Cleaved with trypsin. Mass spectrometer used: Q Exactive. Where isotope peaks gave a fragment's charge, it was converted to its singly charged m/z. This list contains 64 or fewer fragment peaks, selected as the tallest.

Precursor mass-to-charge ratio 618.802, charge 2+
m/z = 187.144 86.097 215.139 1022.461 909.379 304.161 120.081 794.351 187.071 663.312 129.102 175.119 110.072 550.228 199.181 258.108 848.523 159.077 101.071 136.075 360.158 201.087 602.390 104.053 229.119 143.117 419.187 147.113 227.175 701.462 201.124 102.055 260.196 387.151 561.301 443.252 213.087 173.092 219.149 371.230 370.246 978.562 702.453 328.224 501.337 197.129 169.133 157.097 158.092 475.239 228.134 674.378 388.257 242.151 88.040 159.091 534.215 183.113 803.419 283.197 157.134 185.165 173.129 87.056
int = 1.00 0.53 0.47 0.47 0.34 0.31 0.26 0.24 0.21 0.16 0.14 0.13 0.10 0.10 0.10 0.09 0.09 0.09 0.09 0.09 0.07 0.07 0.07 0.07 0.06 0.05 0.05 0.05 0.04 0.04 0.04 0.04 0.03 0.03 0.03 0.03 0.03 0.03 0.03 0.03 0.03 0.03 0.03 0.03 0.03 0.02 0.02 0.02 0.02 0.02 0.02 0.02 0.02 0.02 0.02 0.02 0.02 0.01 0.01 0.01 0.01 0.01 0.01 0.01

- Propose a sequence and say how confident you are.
  * TLLDMLMDER: 99%

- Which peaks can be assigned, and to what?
  y1 at 175.12, y2 at 304.16, y3 at 419.19, y4 at 550.23, y5 at 663.31, y6 at 794.35, y7 at 909.38, y8 at 1022.46, b2 at 215.14, b3 at 328.22, b4 at 443.25, y1-NH3 at 158.09, b2-H2O at 197.13, a2 at 187.14, int(LL-CO) at 199.18, int(LD-CO) at 201.12, int(LL) at 227.18, int(LD) at 229.12, int(LDM) at 360.16, immonium L/I at 86.10, immonium D at 88.04, immonium E at 102.06, immonium M at 104.05